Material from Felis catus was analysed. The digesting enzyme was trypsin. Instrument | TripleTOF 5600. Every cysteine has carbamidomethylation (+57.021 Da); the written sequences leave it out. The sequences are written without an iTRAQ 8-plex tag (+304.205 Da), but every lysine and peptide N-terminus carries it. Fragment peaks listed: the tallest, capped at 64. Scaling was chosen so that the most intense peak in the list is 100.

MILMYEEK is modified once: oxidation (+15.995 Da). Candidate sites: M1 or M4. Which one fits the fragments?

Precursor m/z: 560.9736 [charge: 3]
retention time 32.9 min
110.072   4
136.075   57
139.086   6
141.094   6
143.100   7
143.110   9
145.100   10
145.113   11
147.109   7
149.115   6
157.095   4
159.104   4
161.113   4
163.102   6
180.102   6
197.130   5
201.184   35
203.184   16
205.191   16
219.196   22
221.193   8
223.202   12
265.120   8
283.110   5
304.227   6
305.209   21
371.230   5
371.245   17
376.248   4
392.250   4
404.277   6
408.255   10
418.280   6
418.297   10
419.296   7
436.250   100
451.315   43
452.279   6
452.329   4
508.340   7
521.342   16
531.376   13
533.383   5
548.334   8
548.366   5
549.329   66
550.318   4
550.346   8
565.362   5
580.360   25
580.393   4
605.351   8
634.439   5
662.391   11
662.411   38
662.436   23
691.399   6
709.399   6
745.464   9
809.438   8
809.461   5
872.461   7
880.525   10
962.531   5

A modification at M4 accounts for b1 at 436.250, b2 at 549.329 and b3 at 662.411, whereas one at M1 does not. The modification lies on M4, hence MILM(ox)YEEK.

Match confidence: 0.99
Labelled peaks: y1 = 451.32; y2 = 580.36; y3 = 709.40; y4 = 872.46; b1 = 436.25; b2 = 549.33; b3 = 662.41; b4 = 809.46; y3-H2O = 691.40; a1 = 408.26; a2 = 521.34; Y immonium = 136.08; cleaved tag = 305.21